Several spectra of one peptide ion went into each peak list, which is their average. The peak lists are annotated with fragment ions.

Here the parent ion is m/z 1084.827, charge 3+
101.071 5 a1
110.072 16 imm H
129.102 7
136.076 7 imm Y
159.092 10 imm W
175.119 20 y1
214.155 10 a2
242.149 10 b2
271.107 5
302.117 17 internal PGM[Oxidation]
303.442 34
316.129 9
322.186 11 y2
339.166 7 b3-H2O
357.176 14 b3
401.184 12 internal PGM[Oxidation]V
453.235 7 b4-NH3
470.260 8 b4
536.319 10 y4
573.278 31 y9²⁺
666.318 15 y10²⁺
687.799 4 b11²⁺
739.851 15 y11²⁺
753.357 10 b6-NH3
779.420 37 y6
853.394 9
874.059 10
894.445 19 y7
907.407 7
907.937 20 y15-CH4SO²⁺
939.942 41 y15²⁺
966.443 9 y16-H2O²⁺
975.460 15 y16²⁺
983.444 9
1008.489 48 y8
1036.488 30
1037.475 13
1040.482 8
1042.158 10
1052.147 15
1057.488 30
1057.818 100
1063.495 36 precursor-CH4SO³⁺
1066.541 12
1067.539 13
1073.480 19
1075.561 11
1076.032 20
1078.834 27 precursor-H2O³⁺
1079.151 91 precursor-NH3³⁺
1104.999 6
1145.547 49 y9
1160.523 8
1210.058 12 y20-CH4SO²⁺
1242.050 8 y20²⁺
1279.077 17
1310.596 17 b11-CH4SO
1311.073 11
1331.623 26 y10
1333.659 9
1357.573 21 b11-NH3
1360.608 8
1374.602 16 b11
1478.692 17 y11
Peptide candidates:
  QLDLYHM[Oxidation]QEEAPGM[Oxidation]VFWHNDGWTIFR (very strong, 99%)
Modifications: oxidation on M7 and oxidation on M14 | Elemental formula: C148H206N38O42S2 | Explained intensity: 64% | Source protein: Threonine--tRNA ligase (thrS, P0A8M3) | Location: 250-275 | Organism: Escherichia coli

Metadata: organism=Escherichia coli. Precursors were fragmented using HCD.